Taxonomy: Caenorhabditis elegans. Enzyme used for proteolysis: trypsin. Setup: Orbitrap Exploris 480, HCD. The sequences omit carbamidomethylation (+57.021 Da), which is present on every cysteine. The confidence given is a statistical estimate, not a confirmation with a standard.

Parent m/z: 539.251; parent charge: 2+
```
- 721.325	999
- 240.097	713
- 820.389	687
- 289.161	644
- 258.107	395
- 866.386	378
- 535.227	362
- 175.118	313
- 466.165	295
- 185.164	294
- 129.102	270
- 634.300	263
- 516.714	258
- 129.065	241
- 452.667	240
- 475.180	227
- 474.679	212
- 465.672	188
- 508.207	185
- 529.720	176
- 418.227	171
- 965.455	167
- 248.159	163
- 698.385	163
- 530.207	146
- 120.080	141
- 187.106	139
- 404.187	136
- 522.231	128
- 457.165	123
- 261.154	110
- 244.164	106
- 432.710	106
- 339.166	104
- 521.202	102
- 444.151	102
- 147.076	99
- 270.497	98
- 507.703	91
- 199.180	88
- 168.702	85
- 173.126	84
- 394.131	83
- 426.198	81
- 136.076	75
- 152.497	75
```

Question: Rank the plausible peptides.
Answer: EQVSVMDNR, probability 0.99

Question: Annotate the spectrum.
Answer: 175.118 is y1; 289.161 is y2; 404.187 is y3; 535.227 is y4; 634.300 is y5; 721.325 is y6; 820.389 is y7; 258.107 is b2; 240.097 is b2-18; 339.166 is b3-18; 426.198 is b4-18; 187.106 is int(VS)